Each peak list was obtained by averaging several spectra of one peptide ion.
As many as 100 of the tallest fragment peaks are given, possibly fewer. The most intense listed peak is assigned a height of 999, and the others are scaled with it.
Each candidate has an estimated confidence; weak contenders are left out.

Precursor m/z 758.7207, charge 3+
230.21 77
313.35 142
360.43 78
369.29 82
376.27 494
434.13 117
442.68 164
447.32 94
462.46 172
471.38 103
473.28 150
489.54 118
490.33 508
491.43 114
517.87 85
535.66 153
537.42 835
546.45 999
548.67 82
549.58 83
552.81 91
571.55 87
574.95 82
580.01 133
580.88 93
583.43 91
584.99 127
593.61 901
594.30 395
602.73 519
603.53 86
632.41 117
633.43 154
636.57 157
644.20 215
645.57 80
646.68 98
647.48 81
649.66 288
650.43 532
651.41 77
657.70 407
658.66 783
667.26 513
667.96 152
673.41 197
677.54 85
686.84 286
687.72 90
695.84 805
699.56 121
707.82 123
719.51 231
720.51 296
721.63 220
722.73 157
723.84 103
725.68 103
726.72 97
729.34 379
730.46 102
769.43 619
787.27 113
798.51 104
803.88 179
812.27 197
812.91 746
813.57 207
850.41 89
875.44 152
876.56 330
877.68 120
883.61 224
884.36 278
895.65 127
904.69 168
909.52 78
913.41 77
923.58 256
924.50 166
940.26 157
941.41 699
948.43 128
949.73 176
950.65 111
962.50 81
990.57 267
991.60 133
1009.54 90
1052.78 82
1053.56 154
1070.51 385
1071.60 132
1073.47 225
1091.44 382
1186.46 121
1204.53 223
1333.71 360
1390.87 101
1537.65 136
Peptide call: (tmt)-ALEDAFNTLEGFSC(cam)NK(tmt) (confident, 99%)
Mods: a TMT 6/10/11-plex tag on the N-terminus, carbamidomethylation on C14 and a TMT 6/10/11-plex tag on K16 | Intensity explained: 53% | Order not fixed by the main ion series: A1-A5
Identified fragments: 360.43 -> y4-H2O++; 369.29 -> y4++; 376.27 -> y1; 471.38 -> y6++; 473.28 -> y2-NH3; 490.33 -> y2; 491.43 -> y2 13C; 537.42 -> b8-H2O++; 546.45 -> b8++; 602.73 -> b9++; 632.41 -> y3-H2O; 650.43 -> y3; 651.41 -> y3 13C; 658.66 -> b10-H2O++ or b4; 667.26 -> b10++; 695.84 -> b11++; 729.34 -> b5; 730.46 -> b5 13C; 769.43 -> b12++; 812.91 -> b13++; 876.56 -> b6; 877.68 -> b6 13C; 884.36 -> y5; 941.41 -> y6; 990.57 -> b7; 991.60 -> b7 13C; 1070.51 -> y7; 1071.60 -> y7 13C; 1091.44 -> b8; 1204.53 -> b9; 1333.71 -> b10; 1390.87 -> b11; 1537.65 -> b12

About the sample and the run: The sample was taken from Zea mays. MS2 fragmentation method: CID. The fragment scans are low resolution (about ±0.5 m/z).